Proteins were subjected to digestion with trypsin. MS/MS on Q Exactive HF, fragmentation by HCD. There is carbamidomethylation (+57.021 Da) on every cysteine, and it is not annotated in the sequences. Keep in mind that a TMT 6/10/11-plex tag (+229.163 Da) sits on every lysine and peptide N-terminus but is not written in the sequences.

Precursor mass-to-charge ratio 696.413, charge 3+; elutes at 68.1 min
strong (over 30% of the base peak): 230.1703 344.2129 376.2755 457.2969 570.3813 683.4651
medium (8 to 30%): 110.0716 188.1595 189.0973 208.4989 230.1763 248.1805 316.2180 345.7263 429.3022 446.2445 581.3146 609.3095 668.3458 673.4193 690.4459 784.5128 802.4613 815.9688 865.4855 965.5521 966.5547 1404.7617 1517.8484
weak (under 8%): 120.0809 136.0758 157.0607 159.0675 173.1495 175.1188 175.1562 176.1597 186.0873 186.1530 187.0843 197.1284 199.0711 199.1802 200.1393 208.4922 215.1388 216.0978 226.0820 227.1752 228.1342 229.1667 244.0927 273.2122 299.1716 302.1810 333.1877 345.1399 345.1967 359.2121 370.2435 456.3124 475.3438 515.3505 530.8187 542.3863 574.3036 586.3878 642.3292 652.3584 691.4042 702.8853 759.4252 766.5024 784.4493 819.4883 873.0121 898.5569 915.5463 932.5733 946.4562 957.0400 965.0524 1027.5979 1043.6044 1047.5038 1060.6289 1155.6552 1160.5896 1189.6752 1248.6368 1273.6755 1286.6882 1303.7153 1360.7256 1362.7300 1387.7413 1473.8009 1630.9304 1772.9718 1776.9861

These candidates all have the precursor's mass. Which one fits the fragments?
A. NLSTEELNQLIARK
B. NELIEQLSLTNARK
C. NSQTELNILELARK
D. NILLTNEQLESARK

D, peptide NILLTNEQLESARK.

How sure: very strong
Labelled peaks: 376.2755 y1, 690.4459 y4, 345.7263 y4^2, 819.4883 y5, 932.5733 y6, 1060.6289 y7, 530.8187 y7^2, 1189.6752 y8, 1303.7153 y9, 652.3584 y9^2, 1404.7617 y10, 702.8853 y10^2, 1517.8484 y11, 759.4252 y11^2, 1630.9304 y12, 815.9688 y12^2, 344.2129 b1, 457.2969 b2, 570.3813 b3, 683.4651 b4, 784.5128 b5, 898.5569 b6, 1027.5979 b7, 1155.6552 b8, 515.3505 y2-NH3, 586.3878 y3-NH3, 673.4193 y4-NH3, 802.4613 y5-NH3, 915.5463 y6-NH3, 1043.6044 y7-NH3, 1286.6882 y9-NH3, 1387.7413 y10-NH3, 766.5024 b5-H2O, 316.2180 a1, 429.3022 a2, 542.3863 a3, 197.1284 internal-LT-H2O, 199.1802 internal-IL-CO, 215.1388 internal-LT, 216.0978 internal-TN, 226.0820 internal-NE-H2O, 227.1752 internal-IL, 244.0927 internal-NE, 345.1399 internal-TNE, 230.1703 whole tag